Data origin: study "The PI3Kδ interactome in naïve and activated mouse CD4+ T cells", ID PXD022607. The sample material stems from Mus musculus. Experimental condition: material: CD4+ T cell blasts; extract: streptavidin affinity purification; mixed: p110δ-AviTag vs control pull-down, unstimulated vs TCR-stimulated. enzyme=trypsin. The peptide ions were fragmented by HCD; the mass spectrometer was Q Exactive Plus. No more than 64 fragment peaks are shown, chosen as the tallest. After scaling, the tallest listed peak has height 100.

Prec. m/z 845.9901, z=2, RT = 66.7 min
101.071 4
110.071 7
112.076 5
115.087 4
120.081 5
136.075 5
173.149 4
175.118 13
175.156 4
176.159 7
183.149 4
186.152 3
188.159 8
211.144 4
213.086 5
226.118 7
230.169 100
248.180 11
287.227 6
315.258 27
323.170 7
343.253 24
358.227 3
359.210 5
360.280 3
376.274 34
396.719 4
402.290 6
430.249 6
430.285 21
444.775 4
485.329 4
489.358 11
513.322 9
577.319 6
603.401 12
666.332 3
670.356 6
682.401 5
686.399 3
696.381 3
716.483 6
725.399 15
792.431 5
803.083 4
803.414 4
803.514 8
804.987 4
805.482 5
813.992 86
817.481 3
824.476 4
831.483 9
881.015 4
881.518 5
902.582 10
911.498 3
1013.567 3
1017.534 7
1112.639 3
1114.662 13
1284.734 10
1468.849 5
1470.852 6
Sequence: (tmt)-ISM(ox)PDVSLNLK(tmt) (confident, 99%)
Calculated mass: 1689.9741 Da | Mass error: -5.0 ppm | Cleavages seen: 9 of 10 | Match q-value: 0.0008 | Protein: AHNAK nucleoprotein (Ahnak, E9Q616) | Protein positions: 1572-1582 | Measured neutral mass: 1689.966 Da
Assigned peaks: 230.169 whole tag | 813.992 p-CH4SO++ | 376.274 y1 | 315.258 a1 | 343.253 b1 | 430.285 b2 | 725.399 b5-CH4SO | 1114.662 y8 | 603.401 y3 | 489.358 y2 | 1284.734 y10-CH4SO | 902.582 y6 | 513.322 b3-CH4SO | 803.514 y5 | 402.290 a2 | 577.319 b3 | 716.483 y4 | 911.498 b7-CH4SO